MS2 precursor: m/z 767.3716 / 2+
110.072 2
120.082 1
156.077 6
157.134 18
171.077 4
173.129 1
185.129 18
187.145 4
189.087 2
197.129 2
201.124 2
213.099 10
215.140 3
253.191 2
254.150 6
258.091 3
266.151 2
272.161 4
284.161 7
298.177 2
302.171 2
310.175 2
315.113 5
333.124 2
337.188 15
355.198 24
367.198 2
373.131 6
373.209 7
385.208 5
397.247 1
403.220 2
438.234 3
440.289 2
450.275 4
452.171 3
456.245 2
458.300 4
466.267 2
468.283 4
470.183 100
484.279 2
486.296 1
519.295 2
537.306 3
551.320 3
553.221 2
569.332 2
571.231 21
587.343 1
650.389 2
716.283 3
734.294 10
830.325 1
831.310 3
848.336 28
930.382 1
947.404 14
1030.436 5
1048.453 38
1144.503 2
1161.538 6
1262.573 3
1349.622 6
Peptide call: ALSTITVNYTPC[+57.0215]GH
Est. probability: 99%
Chemical formula: C66H104N18O22S; Bond coverage: 12 of 13; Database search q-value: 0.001; Source protein: Cytidine deaminase (cdd, A0A7H8UF76); Protein positions: 118-131; Protein's organism: Enterobacter cloacae; Observed mass: 1532.729 Da
Ion assignments:
110.072 2 imm. H
120.082 1 ?
156.077 6 y1
157.134 18 a2
171.077 4 internal-ST-H2O
173.129 1 internal-LS-CO
185.129 18 b2
187.145 4 internal-TI-CO
189.087 2 internal-ST
197.129 2 internal-TI-H2O
201.124 2 internal-LS
213.099 10 y2
215.140 3 internal-TI
253.191 2 ?
254.150 6 b3-H2O
258.091 3 internal-PC[+57.0215]
266.151 2 ?
272.161 4 b3
284.161 7 internal-LST-H2O
298.177 2 ?
302.171 2 internal-LST
310.175 2 ?
315.113 5 internal-PC[+57.0215]G
333.124 2 ?
337.188 15 ?
355.198 24 b4-H2O
367.198 2 ?
373.131 6 y3
373.209 7 b4
385.208 5 ?
397.247 1 ?
403.220 2 internal-STIT
438.234 3 ?
440.289 2 ?
450.275 4 ?
452.171 3 y4-H2O
456.245 2 ?
458.300 4 a5
466.267 2 ?
468.283 4 b5-H2O
470.183 100 y4
484.279 2 ?
486.296 1 b5
519.295 2 ?
537.306 3 ?
551.320 3 ?
553.221 2 y5-H2O
569.332 2 b6-H2O
571.231 21 y5
587.343 1 b6
650.389 2 ?
716.283 3 y6-H2O
734.294 10 y6
830.325 1 y7-H2O
831.310 3 y7-NH3
848.336 28 y7
930.382 1 y8-NH3
947.404 14 y8
1030.436 5 y9-H2O
1048.453 38 y9
1144.503 2 y10-NH3
1161.538 6 y10
1262.573 3 ?
1349.622 6 y12

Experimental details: Sample: Enterobacter cloacae. The sample: strain: ATCC 23355; material: cell lysate; extract: streptavidin enrichment of click-labelled proteins. enzyme=trypsin. The instrument used was Q Exactive Plus. Processing: isotope clusters collapsed and converted to charge 1; other peaks left as measured.